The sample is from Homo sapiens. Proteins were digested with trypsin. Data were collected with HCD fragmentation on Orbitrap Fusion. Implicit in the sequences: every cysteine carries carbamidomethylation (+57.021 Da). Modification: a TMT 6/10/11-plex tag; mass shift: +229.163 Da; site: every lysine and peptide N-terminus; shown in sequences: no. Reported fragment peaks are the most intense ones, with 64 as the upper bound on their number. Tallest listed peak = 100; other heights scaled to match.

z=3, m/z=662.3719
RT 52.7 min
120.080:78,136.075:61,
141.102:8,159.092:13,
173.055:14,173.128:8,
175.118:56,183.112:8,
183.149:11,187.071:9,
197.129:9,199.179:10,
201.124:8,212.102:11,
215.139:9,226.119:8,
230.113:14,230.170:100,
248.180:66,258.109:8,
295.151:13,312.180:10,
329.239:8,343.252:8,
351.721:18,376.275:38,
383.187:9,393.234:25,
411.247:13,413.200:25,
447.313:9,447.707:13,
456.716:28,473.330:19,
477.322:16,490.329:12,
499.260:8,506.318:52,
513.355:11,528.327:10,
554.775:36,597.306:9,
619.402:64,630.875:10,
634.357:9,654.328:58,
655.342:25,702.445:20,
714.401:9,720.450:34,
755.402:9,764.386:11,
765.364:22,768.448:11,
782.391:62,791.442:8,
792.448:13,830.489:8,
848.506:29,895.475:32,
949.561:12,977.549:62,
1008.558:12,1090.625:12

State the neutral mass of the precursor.
M = (m/z − 1.00728) × 3 = 1984.094 Da.

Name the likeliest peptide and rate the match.
YLLTQELLQGGEVHR
Chance of being right: 99%
Lower-ranked matches: -

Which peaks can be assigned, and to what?
136.075 = Imm-Y, 175.118 = y1, 187.071 = internal GE, 197.129 = internal LT-H2O, 212.102 = internal TQ-H2O, 215.139 = internal LT, 230.113 = internal TQ, 230.170 = tag ion, 258.109 = internal QE, 295.151 = y2-NH3, 312.180 = y2, 383.187 = y7-NH3 2+, 393.234 = b1, 411.247 = y3, 506.318 = b2, 597.306 = y5, 619.402 = b3, 654.328 = y6, 702.445 = b4-H2O, 720.450 = b4, 764.386 = y7-H2O, 765.364 = y7-NH3, 782.391 = y7, 830.489 = b5-H2O, 848.506 = b5, 895.475 = y8, 949.561 = a6, 977.549 = b6, 1008.558 = y9, 1090.625 = b7

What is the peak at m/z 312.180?
The peak at m/z 312.180 is the ion y2, which here means the last 2 residues (HR), charge 1+.

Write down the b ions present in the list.
b1, b2, b3, b4, b5, b6 and b7.

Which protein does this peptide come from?
Piezo-type mechanosensitive ion channel component 1 (PIEZO1, Q92508), residues 1548 to 1562.

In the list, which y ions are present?
y1, y2, y3, y5, y6, y7, y8 and y9.